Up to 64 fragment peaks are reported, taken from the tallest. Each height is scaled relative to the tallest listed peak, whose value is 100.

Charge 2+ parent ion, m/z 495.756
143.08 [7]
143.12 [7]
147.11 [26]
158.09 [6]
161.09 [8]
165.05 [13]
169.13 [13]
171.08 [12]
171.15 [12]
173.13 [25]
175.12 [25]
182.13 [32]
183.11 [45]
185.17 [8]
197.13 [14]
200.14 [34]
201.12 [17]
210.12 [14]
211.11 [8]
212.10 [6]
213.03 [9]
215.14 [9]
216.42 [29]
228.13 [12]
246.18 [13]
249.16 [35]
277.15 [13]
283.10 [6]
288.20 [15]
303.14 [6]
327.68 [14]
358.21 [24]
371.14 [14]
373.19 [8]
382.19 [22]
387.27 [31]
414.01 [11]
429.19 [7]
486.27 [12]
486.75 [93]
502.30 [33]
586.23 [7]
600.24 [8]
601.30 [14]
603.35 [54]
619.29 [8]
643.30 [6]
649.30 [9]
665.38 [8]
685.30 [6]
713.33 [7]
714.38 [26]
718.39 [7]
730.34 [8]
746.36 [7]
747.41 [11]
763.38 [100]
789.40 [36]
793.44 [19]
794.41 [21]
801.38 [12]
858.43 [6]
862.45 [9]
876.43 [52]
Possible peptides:
1. QVC[Carbamidomethyl]TDVLR (prob. 99%)
Modifications: carbamidomethylation on C3; Calculated mass: 989.4964 Da; Explained intensity: 41%; Protein: Collagen alpha-1(XXI) chain (COL21A1, E1BHG5); Residues: 759-766; Protein's organism: Bos taurus; Precursor neutral mass: 989.497 Da; Residues whose order the peaks leave open: none
Identified fragments:
175.12: y1
288.20: y2
387.27: y3
502.30: y4
603.35: y5
763.38: y6
382.19: y6 2+
862.45: y7
228.13: b2
158.09: y1-NH3
373.19: y6-H2O 2+
210.12: b2-H2O
211.11: b2-NH3
371.14: b3-NH3
586.23: b5-H2O
685.30: b6-H2O
200.14: a2
486.75: parent-H2O 2+

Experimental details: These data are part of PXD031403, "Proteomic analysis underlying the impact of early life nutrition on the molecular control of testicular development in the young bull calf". Origin (species): Bos taurus. Holstein bull calves were fed a high or moderate plane of nutrition for the first 12 weeks of life. Testes parenchyma proteomes were compared to see how early life nutrition affects testicular development. Conditions of this sample: material: testes parenchyma. Proteins were proteolysed with trypsin. MS2 spectra: HCD, acquired on Q Exactive.